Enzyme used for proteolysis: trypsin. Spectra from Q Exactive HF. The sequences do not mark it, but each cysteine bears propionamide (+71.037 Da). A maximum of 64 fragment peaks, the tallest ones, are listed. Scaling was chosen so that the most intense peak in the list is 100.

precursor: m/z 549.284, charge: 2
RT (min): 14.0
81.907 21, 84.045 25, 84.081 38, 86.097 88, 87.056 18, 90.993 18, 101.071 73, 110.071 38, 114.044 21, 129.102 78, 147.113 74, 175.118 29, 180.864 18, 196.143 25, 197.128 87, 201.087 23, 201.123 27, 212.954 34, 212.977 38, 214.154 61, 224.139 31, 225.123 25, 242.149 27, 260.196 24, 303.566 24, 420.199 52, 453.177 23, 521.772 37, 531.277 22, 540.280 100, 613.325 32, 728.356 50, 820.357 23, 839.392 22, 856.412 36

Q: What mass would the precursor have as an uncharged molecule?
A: Computed: 1096.553 Da. Method: (m/z − 1.00728) × 2.

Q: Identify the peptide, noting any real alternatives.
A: QIQDSEHIK
Match probability: 99%
Next best: nothing close

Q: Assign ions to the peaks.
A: 147.113 y(1); 260.196 y(2); 613.325 y(5); 728.356 y(6); 856.412 y(7); 242.149 b(2); 129.102 y(1)-H2O; 839.392 y(7)-NH3; 420.199 y(7)-NH3 2+; 224.139 b(2)-H2O; 225.123 b(2)-NH3; 820.357 b(7)-H2O; 101.071 a(1); 214.154 a(2); 540.280 prec-H2O 2+; 84.045 immonium E-H2O; 84.081 immonium K-NH3; 86.097 immonium L/I; 110.071 immonium H